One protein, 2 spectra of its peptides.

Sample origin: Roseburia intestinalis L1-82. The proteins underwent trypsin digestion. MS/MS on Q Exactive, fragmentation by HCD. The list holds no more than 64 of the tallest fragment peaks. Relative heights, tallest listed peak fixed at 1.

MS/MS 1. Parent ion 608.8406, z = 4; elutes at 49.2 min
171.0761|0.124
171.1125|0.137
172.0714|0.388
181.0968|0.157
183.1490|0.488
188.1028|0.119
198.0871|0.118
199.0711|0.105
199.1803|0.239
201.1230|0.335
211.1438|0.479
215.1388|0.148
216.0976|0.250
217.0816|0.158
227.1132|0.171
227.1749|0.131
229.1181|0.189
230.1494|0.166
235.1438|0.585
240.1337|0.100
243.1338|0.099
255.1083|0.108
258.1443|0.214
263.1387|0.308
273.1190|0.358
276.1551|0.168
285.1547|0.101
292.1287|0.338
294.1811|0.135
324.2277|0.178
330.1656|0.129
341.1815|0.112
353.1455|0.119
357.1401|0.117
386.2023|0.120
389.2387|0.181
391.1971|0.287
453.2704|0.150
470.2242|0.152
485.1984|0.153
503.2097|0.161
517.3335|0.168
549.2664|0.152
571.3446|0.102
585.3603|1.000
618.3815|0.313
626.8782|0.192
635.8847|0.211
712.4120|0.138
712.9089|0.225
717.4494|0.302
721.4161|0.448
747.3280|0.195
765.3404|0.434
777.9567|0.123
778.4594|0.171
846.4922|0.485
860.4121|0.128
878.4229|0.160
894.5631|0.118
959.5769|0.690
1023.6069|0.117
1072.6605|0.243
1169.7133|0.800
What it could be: {"VYQSATDLIGNTPLLEVTKLEK": "secure, 99%"}
Peak annotations: 276.1551 [y2] | 389.2387 [y3] | 517.3335 [y4] | 618.3815 [y5] | 717.4494 [y6] | 846.4922 [y7] | 959.5769 [y8] | 1072.6605 [y9] | 1169.7133 [y10] | 585.3603 [y10(2+)] | 635.8847 [y11(2+)] | 721.4161 [y13(2+)] | 777.9567 [y14(2+)] | 263.1387 [b2] | 391.1971 [b3] | 549.2664 [b5] | 765.3404 [b7] | 878.4229 [b8] | 258.1443 [y2-H2O] | 626.8782 [y11-H2O(2+)] | 712.4120 [y13-H2O(2+)] | 712.9089 [y13-NH3(2+)] | 747.3280 [b7-H2O] | 860.4121 [b8-H2O] | 235.1438 [a2] | 171.1125 [IG internal] | 172.0714 [GN internal] | 183.1490 [PL-CO internal] | 188.1028 [QS-CO internal] | 198.0871 [QS-H2O internal] | 199.0711 [TD-H2O internal] | 199.1803 [LI-CO internal] | 201.1230 [VT internal] | 211.1438 [PL internal] | 215.1388 [LE-CO internal] | 216.0976 [QS internal] | 217.0816 [TD internal] | 227.1749 [LI internal] | 229.1181 [DL internal] | 230.1494 [TK internal] | 243.1338 [LE internal] | 255.1083 [GNT-H2O internal] | 273.1190 [GNT internal] | 285.1547 [IGN internal] | 292.1287 [YQ internal] | 324.2277 [PLL internal] | 330.1656 [TDL internal] | 386.2023 [IGNT internal] | 453.2704 [PLLE internal] | 778.4594 [y14(2+) M+1]

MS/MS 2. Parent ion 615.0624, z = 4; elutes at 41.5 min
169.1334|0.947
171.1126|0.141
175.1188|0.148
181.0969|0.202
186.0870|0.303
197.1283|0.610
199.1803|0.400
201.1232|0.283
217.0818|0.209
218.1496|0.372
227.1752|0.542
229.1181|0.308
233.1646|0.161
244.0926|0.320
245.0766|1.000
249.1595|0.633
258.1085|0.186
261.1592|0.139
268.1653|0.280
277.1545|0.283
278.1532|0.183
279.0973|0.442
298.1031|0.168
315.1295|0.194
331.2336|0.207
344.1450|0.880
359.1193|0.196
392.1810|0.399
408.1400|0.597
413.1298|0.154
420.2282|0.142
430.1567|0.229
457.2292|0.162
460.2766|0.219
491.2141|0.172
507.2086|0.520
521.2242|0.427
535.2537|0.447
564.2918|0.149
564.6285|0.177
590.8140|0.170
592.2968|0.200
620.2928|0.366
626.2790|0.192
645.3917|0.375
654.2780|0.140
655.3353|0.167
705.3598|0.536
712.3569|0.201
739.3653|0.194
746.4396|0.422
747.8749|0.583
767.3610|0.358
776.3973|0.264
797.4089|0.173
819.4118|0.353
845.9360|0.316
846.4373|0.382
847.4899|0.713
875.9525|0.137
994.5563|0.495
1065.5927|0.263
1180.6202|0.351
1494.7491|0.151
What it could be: {"IYDEVFPVANEDAFTTGKELAK": "secure, 99%"}
Peak annotations: 218.1496 [y2] | 331.2336 [y3] | 460.2766 [y4] | 645.3917 [y6] | 746.4396 [y7] | 847.4899 [y8] | 994.5563 [y9] | 1065.5927 [y10] | 1180.6202 [y11] | 590.8140 [y11(2+)] | 655.3353 [y12(2+)] | 712.3569 [y13(2+)] | 1494.7491 [y14] | 747.8749 [y14(2+)] | 797.4089 [y15(2+)] | 845.9360 [y16(2+)] | 564.2918 [y16(3+)] | 277.1545 [b2] | 392.1810 [b3] | 521.2242 [b4] | 620.2928 [b5] | 767.3610 [b6] | 201.1232 [y2-NH3] | 739.3653 [y14-NH3(2+)] | 249.1595 [a2] | 592.2968 [a5] | 268.1653 [PVA internal] | 315.1295 [ANE internal] | 344.1450 [DEV internal] | 359.1193 [NED internal] | 408.1400 [YDE internal] | 430.1567 [ANED internal] | 491.2141 [DEVF internal] | 507.2086 [YDEV internal] | 626.2790 [PVANED internal] | 564.6285 [y16(3+) M+1] | 846.4373 [y16(2+) M+1]

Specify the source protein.
cysteine synthase (cysK, C7GAZ8).

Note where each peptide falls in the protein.
VYQSATDLIGNTPLLEVTKLEK (4-25), IYDEVFPVANEDAFTTGKELAK (239-260).

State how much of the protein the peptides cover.
44 of its 310 residues (14%).